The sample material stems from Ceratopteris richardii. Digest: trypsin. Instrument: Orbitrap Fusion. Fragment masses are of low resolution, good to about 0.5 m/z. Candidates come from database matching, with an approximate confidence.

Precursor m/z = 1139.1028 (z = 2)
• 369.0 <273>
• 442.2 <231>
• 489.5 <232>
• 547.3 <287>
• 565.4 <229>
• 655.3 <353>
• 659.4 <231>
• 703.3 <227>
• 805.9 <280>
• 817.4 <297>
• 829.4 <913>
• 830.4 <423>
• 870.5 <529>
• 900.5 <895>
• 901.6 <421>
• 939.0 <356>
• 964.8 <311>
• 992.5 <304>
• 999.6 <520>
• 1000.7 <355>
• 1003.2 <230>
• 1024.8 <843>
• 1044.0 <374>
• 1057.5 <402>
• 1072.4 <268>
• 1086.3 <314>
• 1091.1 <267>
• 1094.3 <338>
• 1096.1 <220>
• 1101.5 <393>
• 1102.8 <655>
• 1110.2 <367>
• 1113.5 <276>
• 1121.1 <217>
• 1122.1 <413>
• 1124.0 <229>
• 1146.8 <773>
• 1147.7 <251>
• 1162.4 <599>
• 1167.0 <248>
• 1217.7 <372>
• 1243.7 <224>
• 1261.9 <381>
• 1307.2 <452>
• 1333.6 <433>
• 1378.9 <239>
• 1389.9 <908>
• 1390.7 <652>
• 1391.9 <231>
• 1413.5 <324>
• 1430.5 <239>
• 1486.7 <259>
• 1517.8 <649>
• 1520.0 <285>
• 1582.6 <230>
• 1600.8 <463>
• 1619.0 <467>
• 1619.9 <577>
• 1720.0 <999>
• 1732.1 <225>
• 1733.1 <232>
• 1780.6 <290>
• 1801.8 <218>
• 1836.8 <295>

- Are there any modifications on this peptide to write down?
  None.

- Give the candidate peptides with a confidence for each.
  VETIDTTGAGDAFVAGILSQLAK
Probability correct: 0.99

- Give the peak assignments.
  1720.0 y18, 829.4 y8, 1389.9 y14, 900.5 y9, 1146.8 y11, 1390.7 y14 M+1, 1517.8 y16, 1619.9 y17 M+1, 870.5 b9-H2O, 999.6 y10, 1619.0 y17, 1600.8 b17-H2O, 830.4 y8 M+1, 901.6 y9 M+1, 1217.7 y12, 1000.7 y10 M+1, 817.4 b8, 1113.5 b12-H2O, 1147.7 y11 M+1, 1430.5 b15-H2O, 1733.1 b18 M+1, 442.2 y4-NH3, 659.4 b6 or y6, 1732.1 b18

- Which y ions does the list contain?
  y8, y9, y10, y11, y12, y14, y16, y17 and y18.